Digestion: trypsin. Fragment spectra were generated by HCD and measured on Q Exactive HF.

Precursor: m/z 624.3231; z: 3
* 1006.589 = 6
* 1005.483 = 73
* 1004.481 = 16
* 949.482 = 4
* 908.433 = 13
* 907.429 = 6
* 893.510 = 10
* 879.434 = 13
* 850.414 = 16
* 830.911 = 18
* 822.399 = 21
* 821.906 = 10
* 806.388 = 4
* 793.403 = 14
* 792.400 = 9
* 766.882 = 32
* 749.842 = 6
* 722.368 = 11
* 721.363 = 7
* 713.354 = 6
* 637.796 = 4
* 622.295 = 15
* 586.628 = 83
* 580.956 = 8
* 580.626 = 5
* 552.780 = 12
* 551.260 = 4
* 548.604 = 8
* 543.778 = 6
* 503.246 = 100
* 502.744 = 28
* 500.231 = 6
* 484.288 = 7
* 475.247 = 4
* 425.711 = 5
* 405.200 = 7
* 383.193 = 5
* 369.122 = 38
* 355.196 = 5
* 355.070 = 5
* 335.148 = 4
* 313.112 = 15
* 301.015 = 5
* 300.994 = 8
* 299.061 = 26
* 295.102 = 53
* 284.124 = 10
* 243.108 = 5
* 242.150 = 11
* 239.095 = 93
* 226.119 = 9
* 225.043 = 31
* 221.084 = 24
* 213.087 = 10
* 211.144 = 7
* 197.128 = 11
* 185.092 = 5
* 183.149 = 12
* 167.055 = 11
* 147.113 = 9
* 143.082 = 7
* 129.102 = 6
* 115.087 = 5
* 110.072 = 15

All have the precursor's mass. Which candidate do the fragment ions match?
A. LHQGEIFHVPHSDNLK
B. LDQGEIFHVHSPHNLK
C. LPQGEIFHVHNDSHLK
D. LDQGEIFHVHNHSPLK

Choice C (LPQGEIFHVHNDSHLK). Matches among the b and y ions: 4 for A, 3 for B, 13 for C and 3 for D.

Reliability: confident, 99%
Ion assignments: 110.072 immonium H; 129.102 y1-H2O; 147.113 y1; 183.149 a2; 211.144 b2; 425.711 y7++; 475.247 y8++; 484.288 y4; 543.778 y9++; 586.628 y15+++; 713.354 y6; 766.882 y13++; 806.388 b14++; 821.906 y14-H2O++; 822.399 y14-NH3++; 830.911 y14++; 850.414 y7; 879.434 y15++; 949.482 y8